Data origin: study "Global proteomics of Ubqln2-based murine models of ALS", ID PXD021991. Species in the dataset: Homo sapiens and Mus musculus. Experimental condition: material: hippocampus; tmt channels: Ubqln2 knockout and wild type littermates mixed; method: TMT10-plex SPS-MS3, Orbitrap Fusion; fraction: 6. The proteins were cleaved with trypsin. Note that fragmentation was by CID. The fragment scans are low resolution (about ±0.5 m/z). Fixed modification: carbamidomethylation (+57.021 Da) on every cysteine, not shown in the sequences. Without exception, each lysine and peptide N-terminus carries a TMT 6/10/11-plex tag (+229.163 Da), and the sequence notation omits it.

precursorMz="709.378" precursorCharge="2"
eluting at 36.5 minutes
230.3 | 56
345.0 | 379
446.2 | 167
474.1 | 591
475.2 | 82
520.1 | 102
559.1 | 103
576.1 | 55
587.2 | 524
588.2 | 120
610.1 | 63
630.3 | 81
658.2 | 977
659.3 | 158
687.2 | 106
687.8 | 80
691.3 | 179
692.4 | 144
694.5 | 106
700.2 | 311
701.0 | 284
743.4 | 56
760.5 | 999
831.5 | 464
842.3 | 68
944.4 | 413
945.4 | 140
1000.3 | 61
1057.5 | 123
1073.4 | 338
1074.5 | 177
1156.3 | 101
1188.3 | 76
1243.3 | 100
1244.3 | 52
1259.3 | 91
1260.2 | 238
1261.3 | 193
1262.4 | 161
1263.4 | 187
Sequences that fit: {"DELAPSGTGVSR": "99%"}
Calculated monoisotopic mass: 1416.7412 Da; Neutral mass: 1416.741 Da; Order not fixed by the main ion series: P5-S6, G7-T8, S11-R12
Ion assignments:
576.1,y6
760.5,y8 +PS
831.5,y9 +A
944.4,y10 +L
1073.4,y11 +E
345.0,b1 +D
474.1,b2 +E
587.2,b3 +L
658.2,b4 +A
842.3,b6 +PS
1000.3,b8 +GT
1057.5,b9 +G
1156.3,b10 +V
743.4,y8-NH3
446.2,a2
630.3,a4
559.1,a3 or y6-NH3
700.2,parent-H2O++
475.2,b2 M+1
588.2,b3 M+1
659.3,b4 M+1
945.4,y10 M+1
1074.5,y11 M+1